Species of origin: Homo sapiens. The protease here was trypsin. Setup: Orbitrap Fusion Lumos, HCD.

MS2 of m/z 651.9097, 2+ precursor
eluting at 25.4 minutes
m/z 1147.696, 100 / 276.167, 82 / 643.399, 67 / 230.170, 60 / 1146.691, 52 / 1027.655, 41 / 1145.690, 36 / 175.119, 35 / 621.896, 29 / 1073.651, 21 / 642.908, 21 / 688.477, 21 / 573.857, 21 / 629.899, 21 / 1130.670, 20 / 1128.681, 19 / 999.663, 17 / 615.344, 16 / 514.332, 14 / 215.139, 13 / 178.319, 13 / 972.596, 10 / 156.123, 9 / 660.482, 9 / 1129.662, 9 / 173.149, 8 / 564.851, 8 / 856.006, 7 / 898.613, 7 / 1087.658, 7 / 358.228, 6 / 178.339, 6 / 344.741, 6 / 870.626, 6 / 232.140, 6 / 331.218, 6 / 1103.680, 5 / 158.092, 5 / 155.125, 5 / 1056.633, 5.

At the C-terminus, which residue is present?
Arginine (R).

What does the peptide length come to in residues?
7 residues in total.

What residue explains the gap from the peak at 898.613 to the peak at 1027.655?
The residue mass of glutamate (E) is 129.043, which matches the gap of 129.042.

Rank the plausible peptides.
- (+229.16)-TK(+229.16)PLETR - 0.95

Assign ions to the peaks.
  175.119 y1
  276.167 y2
  615.344 y5
  972.596 y6
  331.218 b1
  688.477 b2
  898.613 b4
  1027.655 b5
  514.332 b5^2+
  564.851 b6^2+
  158.092 y1-17
  660.482 a2
  999.663 a5
  642.908 prec-18^2+
  643.399 prec-17^2+
  230.170 whole tag

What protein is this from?
3-ketodihydrosphingosine reductase (KDSR, Q06136), residues 230 to 236.

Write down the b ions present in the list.
b1, b2, b4, b5 and b6.

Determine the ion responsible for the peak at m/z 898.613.
It is b4 at m/z 898.613: the first 4 residues (TKPL), charge 1+.